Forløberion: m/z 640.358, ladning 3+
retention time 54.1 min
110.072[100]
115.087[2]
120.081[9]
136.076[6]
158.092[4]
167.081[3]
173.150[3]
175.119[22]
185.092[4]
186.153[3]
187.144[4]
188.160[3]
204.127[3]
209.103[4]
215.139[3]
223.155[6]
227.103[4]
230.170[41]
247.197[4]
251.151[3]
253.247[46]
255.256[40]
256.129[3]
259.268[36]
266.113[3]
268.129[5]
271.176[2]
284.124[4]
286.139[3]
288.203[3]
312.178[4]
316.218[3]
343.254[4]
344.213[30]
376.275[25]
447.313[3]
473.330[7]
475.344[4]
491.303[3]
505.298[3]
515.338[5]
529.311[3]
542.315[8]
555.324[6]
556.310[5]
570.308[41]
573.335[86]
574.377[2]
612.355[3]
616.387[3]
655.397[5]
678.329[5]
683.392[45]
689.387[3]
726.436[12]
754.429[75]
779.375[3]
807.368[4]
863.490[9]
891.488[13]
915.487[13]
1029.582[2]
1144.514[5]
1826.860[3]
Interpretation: [TMT6plex]-NPELAHILNDPSTLR - 99%
Elemental formula: C81[13C]4H140N23[15N]O26
Bonds covered: 9 of 14
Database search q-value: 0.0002
Precursor neutral mass: 1918.052 Da
Peak identities:
110.072[100] "H immonium"
115.087[2] "none"
120.081[9] "none"
136.076[6] "none"
158.092[4] "y1-NH3"
167.081[3] "int PS-H2O"
173.150[3] "none"
175.119[22] "y1"
185.092[4] "int PS"
186.153[3] "none"
187.144[4] "int TL-CO"
188.160[3] "none"
204.127[3] "none"
209.103[4] "int AH"
215.139[3] "int TL"
223.155[6] "int HI-CO"
227.103[4] "int PE"
230.170[41] "intact tag"
247.197[4] "none"
251.151[3] "int HI"
253.247[46] "none"
255.256[40] "none"
256.129[3] "none"
259.268[36] "none"
266.113[3] "none"
268.129[5] "int PST-H2O"
271.176[2] "y2-NH3"
284.124[4] "none"
286.139[3] "int PST"
288.203[3] "y2"
312.178[4] "none"
316.218[3] "a1"
343.254[4] "none"
344.213[30] "b1"
376.275[25] "none"
447.313[3] "none"
473.330[7] "none"
475.344[4] "none"
491.303[3] "none"
505.298[3] "none"
515.338[5] "none"
529.311[3] "none"
542.315[8] "a3"
555.324[6] "y5-H2O"
556.310[5] "y5-NH3"
570.308[41] "b3"
573.335[86] "y5"
574.377[2] "none"
612.355[3] "none"
616.387[3] "none"
655.397[5] "a4"
678.329[5] "none"
683.392[45] "b4"
689.387[3] "none"
726.436[12] "a5"
754.429[75] "b5"
779.375[3] "none"
807.368[4] "none"
863.490[9] "a6"
891.488[13] "b6"
915.487[13] "y8"
1029.582[2] "none"
1144.514[5] "none"
1826.860[3] "none"

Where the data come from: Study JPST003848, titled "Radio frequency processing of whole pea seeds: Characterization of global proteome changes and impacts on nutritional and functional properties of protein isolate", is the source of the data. Biological source: Lathyrus oleraceus subsp. oleraceus. Sample conditions: material: seed protein isolate. Proteolysis was carried out with trypsin. Which instrument? Q Exactive.